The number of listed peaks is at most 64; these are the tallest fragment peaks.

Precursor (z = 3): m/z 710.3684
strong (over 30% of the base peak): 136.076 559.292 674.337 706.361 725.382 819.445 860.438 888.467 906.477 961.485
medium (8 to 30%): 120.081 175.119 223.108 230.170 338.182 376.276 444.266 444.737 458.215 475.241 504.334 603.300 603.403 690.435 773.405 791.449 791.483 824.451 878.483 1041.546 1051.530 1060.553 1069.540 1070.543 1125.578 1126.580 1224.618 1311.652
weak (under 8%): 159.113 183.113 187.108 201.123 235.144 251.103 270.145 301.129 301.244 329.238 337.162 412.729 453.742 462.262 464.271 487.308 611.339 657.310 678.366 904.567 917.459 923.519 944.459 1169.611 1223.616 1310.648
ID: [TMT6plex]-VDDFLSYVTSVAQHYR (secure)
Elemental formula: C94[13C]4H146N23[15N]O29
Monoisotopic mass: 2128.0792 Da
Precursor mass error: +2.0 ppm
Order taken from the database: none
Assignments: immonium F = 120.081; immonium Y = 136.076; int SV-CO = 159.113; y1 = 175.119; int LS-H2O = 183.113; int SV = 187.108; int LS = 201.123; int SY-CO = 223.108; tag ion = 230.170; int SY = 251.103; int HY = 301.129; a1 = 301.244; b1 = 329.238; int AQH = 337.162; y2 = 338.182; b2 = 444.266; y3-NH3 = 458.215; y3 = 475.241; b3 = 559.292; y4 = 603.300; y5-NH3 = 657.310; y5 = 674.337; a4 = 678.366; b4 = 706.361; y6 = 773.405; a5 = 791.449; b5 = 819.445; y7 = 860.438; a6 = 878.483; b6-H2O = 888.467; b6 = 906.477; y8-NH3 = 944.459; y8 = 961.485; a7 = 1041.546; b7-H2O = 1051.530; y9 = 1060.553; b7 = 1069.540; b7 isotope = 1070.543; y10 = 1223.616; y10 isotope = 1224.618; y11 = 1310.648; y11 isotope = 1311.652
Likely interfering peptide: [TMT6plex]-AYFNVVSDVLTSVQK[TMT6plex], 3+, precursor 710.07. Ions: y1 = 376.276; b2 = 464.271; y2 = 504.334; y3 = 603.403; b3 = 611.339; y4 = 690.435; b4 = 725.382; y5 = 791.483; b5 = 824.451; y6 = 904.567; b6 = 923.519; b8 = 1125.578

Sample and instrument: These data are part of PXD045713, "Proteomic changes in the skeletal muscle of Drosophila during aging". The sample originates from Drosophila melanogaster. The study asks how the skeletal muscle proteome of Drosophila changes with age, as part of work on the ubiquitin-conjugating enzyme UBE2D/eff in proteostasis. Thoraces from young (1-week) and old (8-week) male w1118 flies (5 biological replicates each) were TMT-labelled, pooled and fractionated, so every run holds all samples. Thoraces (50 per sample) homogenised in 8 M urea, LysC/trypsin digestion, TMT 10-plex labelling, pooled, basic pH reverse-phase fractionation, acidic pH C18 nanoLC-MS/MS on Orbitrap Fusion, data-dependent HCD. Sample details: run type: fraction series; strain: w1118; material: thorax (skeletal muscle), male; mixed conditions: age 1 week and 8 weeks; fraction: 15. The enzyme used for digestion was trypsin. Fragment spectra were generated by HCD and measured on Orbitrap Fusion.